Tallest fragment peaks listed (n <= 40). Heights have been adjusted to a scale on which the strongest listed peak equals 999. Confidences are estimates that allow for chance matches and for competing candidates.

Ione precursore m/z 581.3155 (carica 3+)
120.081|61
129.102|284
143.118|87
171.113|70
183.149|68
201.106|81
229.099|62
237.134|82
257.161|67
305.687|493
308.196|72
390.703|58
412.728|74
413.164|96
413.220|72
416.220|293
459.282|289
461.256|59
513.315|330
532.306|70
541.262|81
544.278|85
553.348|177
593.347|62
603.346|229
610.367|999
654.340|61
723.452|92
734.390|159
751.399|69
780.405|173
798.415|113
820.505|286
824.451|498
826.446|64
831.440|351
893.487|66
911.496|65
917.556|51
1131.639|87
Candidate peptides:
1. VHPISYTLPMASAQVK - probable
PTMs: none; Calculated monoisotopic mass: 1740.9233 Da; Error: +0.8 ppm; Share of listed intensity explained: 31%; Cleavages seen: 6 of 15; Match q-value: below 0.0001; Species: Akkermansia muciniphila; Neutral mass: 1740.925 Da; Residues whose order the peaks leave open: V1-H2, P3-T7, S12-K16
Peaks accounted for: 831.440 (y8), 416.220 (y8(2+)), 129.102 (y1-18), 603.346 (y6), 780.405 (b7-18), 734.390 (y7), 798.415 (b7), 237.134 (b2), 413.220 (internal LPMA), 532.306 (y5), 893.487 (b8-18), 911.496 (b8), 390.703 (b7-18(2+))
Likely also present: GLLKPGEEPPLPPGAIR [z=3] - 171.113 (b2), 513.315 (y5), 610.367 (y6), 723.452 (y7), 820.505 (y8), 824.451 (b8), 917.556 (y9), 1131.639 (b11)

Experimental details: Source organism: Akkermansia muciniphila ATCC BAA-835. Conditions of this sample: strain: MucT (ATCC BAA-835); material: cells; medium: basal medium; treatment: vehicle control; time: 21 h. Digestion protease: trypsin. Which instrument and fragmentation? Orbitrap Exploris 480 and HCD.